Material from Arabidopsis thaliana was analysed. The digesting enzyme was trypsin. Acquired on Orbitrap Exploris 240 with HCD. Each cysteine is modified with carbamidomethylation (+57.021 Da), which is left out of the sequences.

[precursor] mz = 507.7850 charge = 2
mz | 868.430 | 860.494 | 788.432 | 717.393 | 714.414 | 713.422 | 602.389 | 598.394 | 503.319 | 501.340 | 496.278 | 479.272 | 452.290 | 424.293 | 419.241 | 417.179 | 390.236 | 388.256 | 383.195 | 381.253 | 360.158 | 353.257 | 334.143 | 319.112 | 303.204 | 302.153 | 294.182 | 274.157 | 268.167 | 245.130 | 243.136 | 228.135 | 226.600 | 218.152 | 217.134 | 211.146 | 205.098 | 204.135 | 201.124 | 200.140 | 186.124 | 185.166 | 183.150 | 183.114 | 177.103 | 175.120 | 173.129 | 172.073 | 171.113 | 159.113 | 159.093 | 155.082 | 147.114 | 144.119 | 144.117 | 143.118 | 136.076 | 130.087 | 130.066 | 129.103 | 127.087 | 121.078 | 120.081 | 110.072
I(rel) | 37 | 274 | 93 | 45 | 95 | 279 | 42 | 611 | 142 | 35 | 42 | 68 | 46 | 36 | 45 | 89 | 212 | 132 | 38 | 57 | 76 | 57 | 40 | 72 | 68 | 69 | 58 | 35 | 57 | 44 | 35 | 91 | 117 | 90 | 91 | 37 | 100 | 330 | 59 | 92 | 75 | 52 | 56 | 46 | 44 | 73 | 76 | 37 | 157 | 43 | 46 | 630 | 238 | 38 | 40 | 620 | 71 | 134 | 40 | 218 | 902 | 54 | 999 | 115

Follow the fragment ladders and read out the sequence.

Neutral mass 1013.555 Da (precursor m/z 507.7850, 2+).

y ladder from the C-terminus, baseline water + proton = 19.018:
y1 147.114: +128.096 = K
y2 218.152: +71.038 = A
y4 388.256: +170.104 = a mass that would fit A + V, or G + L/I
y5 501.340: +113.084 = L/I
y6 598.394: +97.054 = P
y7 713.422: +115.028 = D
y8 860.494: +147.072 = F
Intact peptide (MH+) less the final y ion: 154.07 = a mass that would fit G + P

b ions in order from the N-terminus, measured from a proton (1.007):
b2 155.082: +154.075 = a mass that would fit G + P
b3 302.153: +147.071 = F
b4 417.179: +115.026 = D

So far the sequence reads [gap 154.075]FDPL[gap 170.104]AK, with masses in place of the unread parts. L = Leu or Ile.

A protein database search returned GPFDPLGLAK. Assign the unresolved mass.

154.075 Da is GP, whose residues add up to 154.074.
170.104 Da is GL, whose residues add up to 170.106.
Whole peptide: calculated 1013.555 Da, measured 1013.555.

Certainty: almost certain, 99%
Peak labels: 120.08: immonium F | 127.09: a_2 | 129.10: y_1-H2O | 130.09: y_1-NH3 | 143.12: internal-LG-CO | 147.11: y_1 | 155.08: b_2 | 171.11: internal-LG | 183.15: internal-PL-CO | 200.14: y_2-H2O | 201.12: y_2-NH3 | 211.15: internal-PL | 217.13: internal-PF-CO | 218.15: y_2 | 245.13: internal-PF | 268.17: internal-PLG | 274.16: a_3 | 302.15: b_3 | 360.16: internal-PFD | 381.25: internal-PLGL | 383.20: internal-DPLG | 388.26: y_4 | 417.18: b_4 | 452.29: internal-PLGLA | 479.27: y_9++ | 501.34: y_5 | 598.39: y_6 | 713.42: y_7 | 860.49: y_8